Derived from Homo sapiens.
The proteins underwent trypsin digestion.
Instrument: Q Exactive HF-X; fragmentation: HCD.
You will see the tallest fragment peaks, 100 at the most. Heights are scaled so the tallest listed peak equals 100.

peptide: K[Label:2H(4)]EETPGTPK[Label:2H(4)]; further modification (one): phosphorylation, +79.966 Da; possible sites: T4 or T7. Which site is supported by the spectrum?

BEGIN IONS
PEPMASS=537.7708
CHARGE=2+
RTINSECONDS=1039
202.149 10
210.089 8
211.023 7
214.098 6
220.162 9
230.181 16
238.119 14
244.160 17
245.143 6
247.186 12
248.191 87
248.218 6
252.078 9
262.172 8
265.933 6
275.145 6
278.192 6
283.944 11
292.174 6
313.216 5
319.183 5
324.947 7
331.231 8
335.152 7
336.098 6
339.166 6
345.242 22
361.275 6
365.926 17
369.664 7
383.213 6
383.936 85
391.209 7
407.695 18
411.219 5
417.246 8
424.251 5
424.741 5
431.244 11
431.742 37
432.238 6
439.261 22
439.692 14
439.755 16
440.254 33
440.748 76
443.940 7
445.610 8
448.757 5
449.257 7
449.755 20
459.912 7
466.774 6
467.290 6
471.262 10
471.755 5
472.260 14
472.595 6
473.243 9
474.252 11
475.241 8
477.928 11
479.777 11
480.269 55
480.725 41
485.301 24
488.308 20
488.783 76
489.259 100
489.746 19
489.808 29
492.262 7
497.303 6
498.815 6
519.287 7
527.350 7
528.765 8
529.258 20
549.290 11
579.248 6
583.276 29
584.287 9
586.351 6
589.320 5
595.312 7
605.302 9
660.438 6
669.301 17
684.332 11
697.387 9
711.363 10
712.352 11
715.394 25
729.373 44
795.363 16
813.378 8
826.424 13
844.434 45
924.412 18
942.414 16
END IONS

T7 carries the modification: K[Label:2H(4)]EETPGT[Phospho]PK[Label:2H(4)]. Ion evidence (b4 at 492.262, y5 at 583.276 and b5 at 589.320) fits T7, not T4.

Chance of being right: 0.99
What each peak is:
248.191 → y2
583.276 → y5
684.332 → y6
813.378 → y7
942.414 → y8
262.172 → b2
391.209 → b3
492.262 → b4
589.320 → b5
924.412 → b8
230.181 → y2-H2O
331.231 → y3-H3PO4
485.301 → y5-H3PO4
586.351 → y6-H3PO4
715.394 → y7-H3PO4
795.363 → y7-H2O
844.434 → y8-H3PO4
244.160 → b2-H2O
245.143 → b2-NH3
474.252 → b4-H2O
475.241 → b4-NH3
238.119 → b4-NH3(2+)
729.373 → b7-H3PO4
826.424 → b8-H3PO4
488.783 → prec-H3PO4(2+)
528.765 → prec-H2O(2+)
529.258 → prec-NH3(2+)
336.098 → internal PGT[Phospho]